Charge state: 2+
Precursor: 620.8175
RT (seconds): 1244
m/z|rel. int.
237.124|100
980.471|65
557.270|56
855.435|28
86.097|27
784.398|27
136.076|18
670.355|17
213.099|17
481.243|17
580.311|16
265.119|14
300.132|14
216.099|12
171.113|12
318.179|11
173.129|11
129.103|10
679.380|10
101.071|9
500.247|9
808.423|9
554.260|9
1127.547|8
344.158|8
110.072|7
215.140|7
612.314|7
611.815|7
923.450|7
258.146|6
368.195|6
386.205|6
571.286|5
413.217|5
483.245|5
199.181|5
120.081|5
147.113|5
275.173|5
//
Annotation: 213.10 y2 +HG; 300.13 y3 +S; 413.22 y4 +L; 500.25 y5 +S; 557.27 y6 +G; 670.36 y7 +I; 784.40 y8 +N; 855.44 y9 +A; 1127.55 y12 +GSQ; 171.11 b2 +IG; 258.15 b3 +S; 386.21 b4 +Q; 571.29 b6 +AN; 483.25 y10-H2O^2; 368.20 b4-H2O; 554.26 b6-NH3; 611.82 prec-H2O^2; 216.10 internal-SQ; 344.16 internal-GSQA; 86.10 immonium L/I; 101.07 immonium Q; 110.07 immonium H; 612.31 prec-H2O^2 13C
Top hit: IGSQANIGSLSHG
Certainty: 0.99
Not ruled out: none
Modified residues: none | Elemental formula: C51H85N17O19 | Explained intensity: 50% | Bonds covered: 11 of 12 | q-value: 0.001 | Precursor neutral mass: 1239.620 Da | Stretches of unproven order: H12-G13

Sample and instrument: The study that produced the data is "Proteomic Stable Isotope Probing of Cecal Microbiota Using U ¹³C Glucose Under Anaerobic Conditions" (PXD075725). Sample details: organism: mouse cecal microbiota; treatment: 100% U-13C glucose labelling; medium: deoxygenated M9 medium with 0.3 g/L sodium thioglycolate; setting: anaerobic incubation. Cleavage enzyme: trypsin. Precursors were fragmented using HCD; instrument: Orbitrap Fusion Lumos.